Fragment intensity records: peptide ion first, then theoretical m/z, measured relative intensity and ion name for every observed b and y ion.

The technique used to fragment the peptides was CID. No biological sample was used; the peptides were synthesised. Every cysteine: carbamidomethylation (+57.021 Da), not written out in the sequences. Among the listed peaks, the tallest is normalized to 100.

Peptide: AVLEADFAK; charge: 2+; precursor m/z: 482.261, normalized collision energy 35
171.113 -> I=22 b2
218.150 -> I=1 y2
284.197 -> I=10 b3
365.218 -> I=4 y3
397.208 -> I=67 y7(2+)
413.239 -> I=9 b4
446.742 -> I=4 y8(2+)
551.282 -> I=17 y5
599.304 -> I=2 b6
680.325 -> I=31 y6
793.409 -> I=100 y7
817.409 -> I=4 b8

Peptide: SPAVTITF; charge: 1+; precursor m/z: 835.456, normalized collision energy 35
256.129 -> I=7 b3
267.134 -> I=6 y2
355.198 -> I=17 b4
456.245 -> I=28 b5
481.266 -> I=7 y4
569.329 -> I=100 b6
580.334 -> I=7 y5
651.371 -> I=2 y6
670.377 -> I=98 b7
748.424 -> I=4 y7

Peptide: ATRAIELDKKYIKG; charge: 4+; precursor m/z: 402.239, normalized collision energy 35
159.113 -> I=2 y3(2+)
173.092 -> I=3 b2
204.134 -> I=2 y2
240.644 -> I=26 y4(2+)
246.162 -> I=30 y6(3+)
257.161 -> I=6 b5(2+)
304.692 -> I=5 y5(2+)
317.218 -> I=3 y3
321.682 -> I=4 b6(2+)
322.199 -> I=18 y8(3+)
329.193 -> I=5 b3
365.213 -> I=6 y9(3+)
368.739 -> I=91 y6(2+)
376.224 -> I=2 b10(3+)
378.224 -> I=4 b7(2+)
426.253 -> I=19 y7(2+)
430.579 -> I=1 b11(3+)
435.738 -> I=24 b8(2+)
468.273 -> I=2 b12(3+)
478.621 -> I=36 y12(3+)
480.282 -> I=6 y4
482.795 -> I=38 y8(2+)
510.972 -> I=11 b13(3+)
512.303 -> I=100 y13(3+)
547.316 -> I=48 y9(2+)
563.833 -> I=5 b10(2+)
603.858 -> I=2 y10(2+)
608.377 -> I=4 y5
642.357 -> I=10 b6
870.468 -> I=8 b8

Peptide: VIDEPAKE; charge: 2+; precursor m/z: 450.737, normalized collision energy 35
148.060 -> I=3 y1
213.160 -> I=28 b2
276.155 -> I=3 y2
328.187 -> I=6 b3
401.203 -> I=2 y7(2+)
444.245 -> I=15 y4
457.229 -> I=3 b4
573.288 -> I=7 y5
625.319 -> I=3 b6
688.315 -> I=100 y6
753.414 -> I=7 b7
801.399 -> I=4 y7